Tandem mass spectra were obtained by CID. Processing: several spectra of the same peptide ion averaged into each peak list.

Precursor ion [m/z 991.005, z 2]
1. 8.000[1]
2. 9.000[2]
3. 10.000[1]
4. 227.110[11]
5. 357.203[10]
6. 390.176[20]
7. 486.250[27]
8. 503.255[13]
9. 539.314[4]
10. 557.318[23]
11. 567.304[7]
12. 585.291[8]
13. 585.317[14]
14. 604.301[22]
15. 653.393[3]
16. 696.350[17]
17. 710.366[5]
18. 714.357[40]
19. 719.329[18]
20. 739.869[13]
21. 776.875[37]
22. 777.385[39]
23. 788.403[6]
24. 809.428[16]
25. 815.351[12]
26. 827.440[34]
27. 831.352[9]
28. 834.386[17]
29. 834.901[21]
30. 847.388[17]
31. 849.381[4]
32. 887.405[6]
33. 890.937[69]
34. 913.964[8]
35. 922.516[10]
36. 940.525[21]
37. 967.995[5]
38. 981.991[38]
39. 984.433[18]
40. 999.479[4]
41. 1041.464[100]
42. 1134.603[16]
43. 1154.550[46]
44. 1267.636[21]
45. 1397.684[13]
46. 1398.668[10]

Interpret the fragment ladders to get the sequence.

Converting the precursor at m/z 991.005 (2+) to neutral mass gives 1979.995 Da.

y series, read from the C-terminus, starting from water plus a proton (19.018):
y2 227.110: +208.092 = possibly A + H
y3 390.176: +163.066 = Y
y4 503.255: +113.079 = L/I
y5 604.301: +101.046 = T
y6 719.329: +115.028 = D
y7 847.388: +128.059 = Q
y8 984.433: +137.045 = H
y9 1041.464: +57.031 = G
y10 1154.550: +113.086 = L/I
y11 1267.636: +113.086 = L/I
Gap from the last y ion to MH+: 713.37 = a gap (residues unknown)

Starting from a proton (1.007), the b series reads from the N-terminus:
b 486.250: +485.243 = a gap (residues unknown)
b 585.317: +99.067 = V
b 714.357: +129.040 = E
b 827.440: +113.083 = L/I
b 940.525: +113.085 = L/I
b 1134.603: +194.078 = possibly G + H

These steps get as far as [485.243 Da]VELLGHQDTLY[208.092 Da], leaving the gaps open. L stands for leucine or isoleucine, which have the same mass.

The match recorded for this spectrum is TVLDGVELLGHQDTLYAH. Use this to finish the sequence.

485.243: TVLDG, 485.249 by calculation
208.092: AH, 208.096 by calculation
Whole peptide: calculated 1979.995 Da, measured 1979.995.

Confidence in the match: 99%
Fragment annotation: y2 = 227.110, y3 = 390.176, b5 = 486.250, y4 = 503.255, a6 = 557.318, b6-H2O = 567.304, b6 = 585.317, y5 = 604.301, b7-H2O = 696.350, b7 = 714.357, y6 = 719.329, b14^2 = 739.869, y14^2 = 776.875, y14^2 iso1 = 777.385, b8-H2O = 809.428, b8 = 827.440, y15^2 = 834.386, y15^2 iso1 = 834.901, y7 = 847.388, y16^2 = 890.937, b9-H2O = 922.516, b9 = 940.525, p-H2O^2 = 981.991, y8 = 984.433, y9 = 1041.464, b11 = 1134.603, y10 = 1154.550, y11 = 1267.636